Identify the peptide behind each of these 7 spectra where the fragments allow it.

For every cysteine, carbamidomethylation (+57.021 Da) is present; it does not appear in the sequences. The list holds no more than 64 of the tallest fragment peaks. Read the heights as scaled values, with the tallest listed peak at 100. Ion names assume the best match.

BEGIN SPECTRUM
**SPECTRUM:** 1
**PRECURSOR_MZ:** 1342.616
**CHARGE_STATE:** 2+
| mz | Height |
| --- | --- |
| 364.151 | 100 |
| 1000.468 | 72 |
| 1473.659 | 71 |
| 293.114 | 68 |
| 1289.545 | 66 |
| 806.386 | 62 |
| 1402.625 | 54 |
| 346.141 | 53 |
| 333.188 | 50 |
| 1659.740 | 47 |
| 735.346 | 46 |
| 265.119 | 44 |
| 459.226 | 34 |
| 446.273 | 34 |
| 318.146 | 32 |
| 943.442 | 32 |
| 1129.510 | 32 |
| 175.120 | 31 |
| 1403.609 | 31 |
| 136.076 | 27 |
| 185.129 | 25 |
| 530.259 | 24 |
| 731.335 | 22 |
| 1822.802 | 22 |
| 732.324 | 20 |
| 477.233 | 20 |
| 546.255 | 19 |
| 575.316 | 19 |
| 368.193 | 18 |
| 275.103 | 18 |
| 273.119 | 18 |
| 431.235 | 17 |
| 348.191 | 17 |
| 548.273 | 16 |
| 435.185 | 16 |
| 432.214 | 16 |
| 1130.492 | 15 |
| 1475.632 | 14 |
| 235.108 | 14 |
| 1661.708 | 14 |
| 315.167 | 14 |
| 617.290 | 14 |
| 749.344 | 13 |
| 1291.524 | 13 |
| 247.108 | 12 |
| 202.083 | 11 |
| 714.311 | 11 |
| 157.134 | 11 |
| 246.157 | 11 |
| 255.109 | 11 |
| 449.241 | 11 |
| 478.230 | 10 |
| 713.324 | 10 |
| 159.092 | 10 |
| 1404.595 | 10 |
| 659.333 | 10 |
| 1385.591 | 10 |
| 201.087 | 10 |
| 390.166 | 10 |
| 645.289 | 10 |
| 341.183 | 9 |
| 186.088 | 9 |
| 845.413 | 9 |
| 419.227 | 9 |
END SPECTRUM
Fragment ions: immonium Y = 136.076, int(AL-CO) = 157.134, immonium W = 159.092, y1 = 175.120, int(AL) = 185.129, int(AN) = 186.088, int(NS) = 202.083, int(YA) = 235.108, y2 = 246.157, int(ANS-H2O) = 255.109, a2 = 265.119, int(ANS) = 273.119, b2-H2O = 275.103, b2 = 293.114, int(NSL) = 315.167, y3 = 333.188, b3-H2O = 346.141, int(YAL) = 348.191, b3 = 364.151, int(YALA) = 419.227, y4 = 446.273, a4 = 449.241, b4-H2O = 459.226, b4 = 477.233, int(NSLY) = 478.230, b5-H2O = 530.259, b5 = 548.273, y5 = 575.316, b6-NH3 = 645.289, b7-H2O = 731.335, b7-NH3 = 732.324, y6 = 735.346, b7 = 749.344, y7 = 806.386, b8-NH3 = 845.413, y8 = 943.442, y9 = 1000.468, y10 = 1129.510, y11 = 1289.545, y12-NH3 = 1385.591, y12 = 1402.625, y13 = 1473.659, y14 = 1659.740, y15 = 1822.802
Sequences that fit:
  EYALANSLYWALCEGHACEISAR: 99%
Modified residues: only the fixed ones; Cleavages seen: 20 of 22; Source protein: ATP synthase subunit gamma (NCU09119, Q7S2M9); Taxon: Neurospora crassa

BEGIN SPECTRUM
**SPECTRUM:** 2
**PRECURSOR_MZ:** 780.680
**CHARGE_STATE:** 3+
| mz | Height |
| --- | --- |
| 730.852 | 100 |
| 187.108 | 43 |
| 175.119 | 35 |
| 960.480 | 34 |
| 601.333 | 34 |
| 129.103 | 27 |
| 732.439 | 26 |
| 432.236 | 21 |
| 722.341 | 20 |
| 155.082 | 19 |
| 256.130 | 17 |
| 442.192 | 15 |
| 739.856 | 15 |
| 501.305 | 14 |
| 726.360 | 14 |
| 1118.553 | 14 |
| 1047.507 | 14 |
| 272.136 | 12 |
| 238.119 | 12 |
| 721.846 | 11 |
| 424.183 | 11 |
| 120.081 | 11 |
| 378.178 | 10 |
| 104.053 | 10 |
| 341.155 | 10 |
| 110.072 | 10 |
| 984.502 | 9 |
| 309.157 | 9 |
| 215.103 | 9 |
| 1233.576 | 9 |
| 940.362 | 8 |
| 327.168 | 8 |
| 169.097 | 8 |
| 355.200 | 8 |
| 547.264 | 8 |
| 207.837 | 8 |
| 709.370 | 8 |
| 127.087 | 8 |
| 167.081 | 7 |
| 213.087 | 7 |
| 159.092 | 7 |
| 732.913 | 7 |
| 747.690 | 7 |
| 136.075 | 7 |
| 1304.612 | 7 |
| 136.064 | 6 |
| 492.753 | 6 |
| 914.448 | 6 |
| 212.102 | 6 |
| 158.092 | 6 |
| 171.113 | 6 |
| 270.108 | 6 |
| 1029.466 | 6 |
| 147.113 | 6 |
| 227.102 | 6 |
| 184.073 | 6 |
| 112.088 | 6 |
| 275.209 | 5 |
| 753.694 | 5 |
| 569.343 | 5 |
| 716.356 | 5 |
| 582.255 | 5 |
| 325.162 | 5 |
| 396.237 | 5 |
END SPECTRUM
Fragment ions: immonium M = 104.053, y1-H2O = 129.103, y1 = 147.113, y2 = 275.209, y9²⁺ = 492.753, y4 = 501.305, b8 = 940.362, y9 = 984.502
Sequences that fit:
  KATS[Phospho]EDVEMVDAPDAAEPEKK: 55%
  KAT[Phospho]SEDVEMVDAPDAAEPEKK: 30%
Source protein: Nucleolar protein 56 (NCU06943, Q7S0H3); Taxon: Neurospora crassa

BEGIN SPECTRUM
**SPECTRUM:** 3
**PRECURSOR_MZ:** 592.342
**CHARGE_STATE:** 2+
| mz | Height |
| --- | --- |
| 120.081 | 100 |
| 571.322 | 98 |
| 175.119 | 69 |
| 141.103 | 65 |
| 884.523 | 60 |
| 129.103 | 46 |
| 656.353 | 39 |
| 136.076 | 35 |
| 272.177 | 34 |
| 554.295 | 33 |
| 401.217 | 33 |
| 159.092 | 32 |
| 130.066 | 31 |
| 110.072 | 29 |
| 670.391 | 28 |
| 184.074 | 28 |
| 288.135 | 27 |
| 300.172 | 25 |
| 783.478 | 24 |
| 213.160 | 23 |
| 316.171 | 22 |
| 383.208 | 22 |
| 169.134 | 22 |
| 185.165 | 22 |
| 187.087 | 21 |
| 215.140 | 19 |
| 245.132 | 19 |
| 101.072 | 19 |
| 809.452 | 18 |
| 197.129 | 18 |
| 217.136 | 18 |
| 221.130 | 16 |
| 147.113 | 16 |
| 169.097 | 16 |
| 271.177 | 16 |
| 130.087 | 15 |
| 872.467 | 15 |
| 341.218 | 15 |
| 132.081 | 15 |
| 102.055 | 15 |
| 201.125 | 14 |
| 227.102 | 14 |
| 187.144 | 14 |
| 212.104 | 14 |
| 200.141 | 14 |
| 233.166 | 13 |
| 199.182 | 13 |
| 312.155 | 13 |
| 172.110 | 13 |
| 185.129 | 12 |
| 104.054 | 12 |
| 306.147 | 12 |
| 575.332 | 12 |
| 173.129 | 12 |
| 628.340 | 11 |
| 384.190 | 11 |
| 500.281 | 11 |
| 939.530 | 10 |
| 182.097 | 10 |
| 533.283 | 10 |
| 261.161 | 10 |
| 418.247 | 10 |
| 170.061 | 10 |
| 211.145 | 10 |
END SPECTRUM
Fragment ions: immonium M = 104.054, immonium W = 159.092, y1 = 175.119, a2 = 217.136, b2 = 245.132, b3 = 316.171, y5 = 656.353
Sequences that fit:
  IMALVPPWTR: 90%
Modified residues: none; Cleavages seen: 4 of 9; Source protein: Elongator complex protein 3 (elp3, Q1K825); Taxon: Neurospora crassa

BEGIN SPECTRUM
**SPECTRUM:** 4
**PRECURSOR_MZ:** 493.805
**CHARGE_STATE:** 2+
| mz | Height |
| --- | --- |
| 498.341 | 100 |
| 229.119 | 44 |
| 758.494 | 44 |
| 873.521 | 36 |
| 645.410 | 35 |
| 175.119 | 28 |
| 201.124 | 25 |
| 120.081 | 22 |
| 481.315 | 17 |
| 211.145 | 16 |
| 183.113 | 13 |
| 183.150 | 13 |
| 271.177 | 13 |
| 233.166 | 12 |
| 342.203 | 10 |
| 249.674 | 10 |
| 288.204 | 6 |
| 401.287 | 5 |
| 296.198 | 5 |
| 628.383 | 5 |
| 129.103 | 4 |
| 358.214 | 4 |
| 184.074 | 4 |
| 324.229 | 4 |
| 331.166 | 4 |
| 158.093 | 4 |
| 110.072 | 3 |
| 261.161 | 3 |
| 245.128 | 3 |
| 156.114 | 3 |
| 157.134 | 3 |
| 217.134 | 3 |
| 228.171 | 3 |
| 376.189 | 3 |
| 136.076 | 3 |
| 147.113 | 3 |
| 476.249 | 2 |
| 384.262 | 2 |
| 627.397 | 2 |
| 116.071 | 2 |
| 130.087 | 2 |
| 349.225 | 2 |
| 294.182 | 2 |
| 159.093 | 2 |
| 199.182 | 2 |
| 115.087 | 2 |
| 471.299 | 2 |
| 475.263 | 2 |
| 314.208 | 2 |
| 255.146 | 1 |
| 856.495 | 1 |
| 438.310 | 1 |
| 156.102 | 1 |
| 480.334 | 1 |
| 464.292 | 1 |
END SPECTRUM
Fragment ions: immonium F = 120.081, y1-NH3 = 158.093, y1 = 175.119, int(PI-CO) = 183.150, a2 = 201.124, int(PI) = 211.145, int(FP-CO) = 217.134, b2 = 229.119, int(LF-CO) = 233.166, int(FP) = 245.128, y4²⁺ = 249.674, int(LF) = 261.161, y2-NH3 = 271.177, y2 = 288.204, a3 = 314.208, int(PII) = 324.229, b3 = 342.203, int(LFP) = 358.214, int(DLF) = 376.189, y3-NH3 = 384.262, y3 = 401.287, int(LFPI) = 471.299, y4-H2O = 480.334, y4-NH3 = 481.315, y4 = 498.341, y5-NH3 = 628.383, y5 = 645.410, y6 = 758.494, y7-NH3 = 856.495, y7 = 873.521
Sequences that fit:
  IDLFPIIR: 99%
Modified residues: none; Cleavages seen: 7 of 7; Source protein: Dihydrofolate synthetase (NCU01337, Q1K7T9); Taxon: Neurospora crassa

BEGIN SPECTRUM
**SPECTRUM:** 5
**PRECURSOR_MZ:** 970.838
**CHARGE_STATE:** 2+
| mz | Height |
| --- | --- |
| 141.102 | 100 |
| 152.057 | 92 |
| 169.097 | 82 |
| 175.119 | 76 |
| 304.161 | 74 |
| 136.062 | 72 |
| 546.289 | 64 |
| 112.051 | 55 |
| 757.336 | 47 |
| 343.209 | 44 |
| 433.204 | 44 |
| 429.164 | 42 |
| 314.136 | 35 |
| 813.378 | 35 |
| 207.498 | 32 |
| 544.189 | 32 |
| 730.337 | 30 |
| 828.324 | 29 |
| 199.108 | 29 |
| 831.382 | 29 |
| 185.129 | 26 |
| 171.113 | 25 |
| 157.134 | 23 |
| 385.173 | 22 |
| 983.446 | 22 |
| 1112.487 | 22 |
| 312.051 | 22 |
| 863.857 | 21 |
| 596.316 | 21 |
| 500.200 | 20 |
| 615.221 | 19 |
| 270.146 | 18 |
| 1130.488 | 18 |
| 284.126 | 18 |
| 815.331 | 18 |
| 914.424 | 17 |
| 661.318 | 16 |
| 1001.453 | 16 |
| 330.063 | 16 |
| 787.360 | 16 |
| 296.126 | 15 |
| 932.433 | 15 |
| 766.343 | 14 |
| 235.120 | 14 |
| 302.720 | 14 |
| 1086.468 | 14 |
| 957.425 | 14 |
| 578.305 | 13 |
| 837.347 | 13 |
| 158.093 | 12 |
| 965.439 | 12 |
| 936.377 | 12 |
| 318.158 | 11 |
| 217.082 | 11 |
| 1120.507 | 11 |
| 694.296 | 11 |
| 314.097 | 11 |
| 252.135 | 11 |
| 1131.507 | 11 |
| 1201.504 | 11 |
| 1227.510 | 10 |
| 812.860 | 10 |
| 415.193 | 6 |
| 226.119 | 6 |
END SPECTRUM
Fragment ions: a2 = 141.102, y1-NH3 = 158.093, b2 = 169.097, y1 = 175.119, b3-H2O = 252.135, b3 = 270.146, int(PTD-H2O) = 296.126, y2 = 304.161, int(PTD) = 314.136, b4 = 385.173, y3-H2O = 415.193, int(PTDD) = 429.164, y3 = 433.204, b5 = 500.200, int(PTDDD) = 544.189, y4 = 546.289, b6 = 615.221, y5 = 661.318, y6-H3PO4 = 730.337, y6 = 828.324, y7-H3PO4 = 831.382, y8-H3PO4 = 932.433
Sequences that fit:
  APTDDDES[Phospho]TTS[Phospho]DIEER: 95%
Modified residues: phosphorylation on S8 and phosphorylation on S11; Cleavages seen: 11 of 15; Source protein: Nucleosome assembly protein (naf-1, F5HGC3); Taxon: Neurospora crassa

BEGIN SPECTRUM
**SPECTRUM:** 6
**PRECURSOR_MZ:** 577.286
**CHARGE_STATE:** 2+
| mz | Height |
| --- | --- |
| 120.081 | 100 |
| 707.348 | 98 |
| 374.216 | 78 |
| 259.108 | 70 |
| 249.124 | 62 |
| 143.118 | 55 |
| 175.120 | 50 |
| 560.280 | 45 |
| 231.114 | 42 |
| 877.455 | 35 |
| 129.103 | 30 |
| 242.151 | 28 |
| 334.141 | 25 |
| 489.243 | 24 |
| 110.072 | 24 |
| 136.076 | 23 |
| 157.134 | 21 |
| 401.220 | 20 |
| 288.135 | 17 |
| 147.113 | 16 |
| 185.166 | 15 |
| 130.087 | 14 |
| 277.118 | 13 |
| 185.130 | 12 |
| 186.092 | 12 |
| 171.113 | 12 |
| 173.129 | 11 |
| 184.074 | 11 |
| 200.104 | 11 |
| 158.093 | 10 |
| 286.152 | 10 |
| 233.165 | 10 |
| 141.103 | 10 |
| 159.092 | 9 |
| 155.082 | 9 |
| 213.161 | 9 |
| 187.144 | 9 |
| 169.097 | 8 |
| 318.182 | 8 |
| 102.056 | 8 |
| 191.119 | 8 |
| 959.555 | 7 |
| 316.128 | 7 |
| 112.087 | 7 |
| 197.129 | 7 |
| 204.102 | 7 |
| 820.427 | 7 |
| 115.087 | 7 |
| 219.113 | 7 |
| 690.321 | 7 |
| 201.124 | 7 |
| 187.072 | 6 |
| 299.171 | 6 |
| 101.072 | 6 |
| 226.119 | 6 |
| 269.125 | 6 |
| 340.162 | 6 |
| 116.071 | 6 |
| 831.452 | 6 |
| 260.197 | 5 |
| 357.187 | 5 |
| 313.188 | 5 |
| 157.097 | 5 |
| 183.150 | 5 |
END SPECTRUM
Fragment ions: immonium Q = 101.072, a1 = 102.056, immonium R-NH3 = 112.087, immonium F = 120.081, int(GI-CO) = 143.118, y1-NH3 = 158.093, int(GI) = 171.113, y1 = 175.120, int(AD) = 187.072, int(FA-CO) = 191.119, int(AQ) = 200.104, int(FA) = 219.113, a2 = 249.124, b2-H2O = 259.108, b2 = 277.118, y2-NH3 = 286.152, b3-H2O = 316.128, int(FGI) = 318.182, b3 = 334.141, y3-NH3 = 357.187, y3 = 374.216, y4 = 489.243, y5 = 560.280, y6-NH3 = 690.321, y6 = 707.348, y7 = 820.427, y8 = 877.455
Sequences that fit:
  EFGIFADAQR: 99%
Modified residues: none; Cleavages seen: 7 of 9; Source protein: tRNA-dihydrouridine(47) synthase [NAD(P)(+)] (dus-3, Q7SG01); Taxon: Neurospora crassa

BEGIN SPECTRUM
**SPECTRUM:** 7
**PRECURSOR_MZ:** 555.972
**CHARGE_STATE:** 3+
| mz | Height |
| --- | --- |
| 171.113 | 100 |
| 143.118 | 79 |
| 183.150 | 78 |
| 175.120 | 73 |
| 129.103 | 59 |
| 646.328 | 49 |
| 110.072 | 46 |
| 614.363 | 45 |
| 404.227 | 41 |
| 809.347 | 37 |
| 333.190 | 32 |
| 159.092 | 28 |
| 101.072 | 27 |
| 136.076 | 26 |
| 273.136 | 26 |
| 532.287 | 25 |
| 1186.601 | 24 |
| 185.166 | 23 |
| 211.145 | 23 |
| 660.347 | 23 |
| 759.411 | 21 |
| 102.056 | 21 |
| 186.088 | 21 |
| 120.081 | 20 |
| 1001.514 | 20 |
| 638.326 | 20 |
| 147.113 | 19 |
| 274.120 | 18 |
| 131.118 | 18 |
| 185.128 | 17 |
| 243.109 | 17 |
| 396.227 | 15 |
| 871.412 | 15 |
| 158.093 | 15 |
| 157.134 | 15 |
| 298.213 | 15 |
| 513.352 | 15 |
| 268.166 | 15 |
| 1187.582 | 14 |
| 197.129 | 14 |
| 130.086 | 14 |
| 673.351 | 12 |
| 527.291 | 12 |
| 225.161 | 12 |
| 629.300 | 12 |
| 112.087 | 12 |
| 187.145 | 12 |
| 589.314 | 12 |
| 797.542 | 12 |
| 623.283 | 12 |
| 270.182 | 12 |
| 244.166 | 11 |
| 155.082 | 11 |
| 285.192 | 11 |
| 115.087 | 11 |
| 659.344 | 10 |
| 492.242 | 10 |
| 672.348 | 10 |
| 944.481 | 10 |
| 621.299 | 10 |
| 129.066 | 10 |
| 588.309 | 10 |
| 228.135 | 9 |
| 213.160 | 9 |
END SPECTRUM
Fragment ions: immonium Q = 101.072, immonium R-NH3 = 112.087, a2 = 143.118, y1-NH3 = 158.093, b2 = 171.113, y1 = 175.120, int(GQG) = 243.109, int(PIG) = 268.166, b3 = 270.182, y3 = 333.190, int(PIGQ) = 396.227, y4 = 404.227, y5 = 532.287, y6-NH3 = 629.300, y6 = 646.328, y7 = 759.411, y9 = 944.481, y10 = 1001.514, y12 = 1186.601
Sequences that fit:
  AVVPIGQGGQLNQASAR: 99%
Modified residues: none; Cleavages seen: 11 of 16; Source protein: Pyridine nucleotide-disulfide oxidoreductase (ndi-1, Q7RXQ5); Taxon: Neurospora crassa

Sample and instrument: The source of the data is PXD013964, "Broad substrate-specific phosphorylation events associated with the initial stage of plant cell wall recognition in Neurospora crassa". The sample was obtained from Neurospora crassa. Peptides were generated by digestion with trypsin. Acquisition instrument: Q Exactive.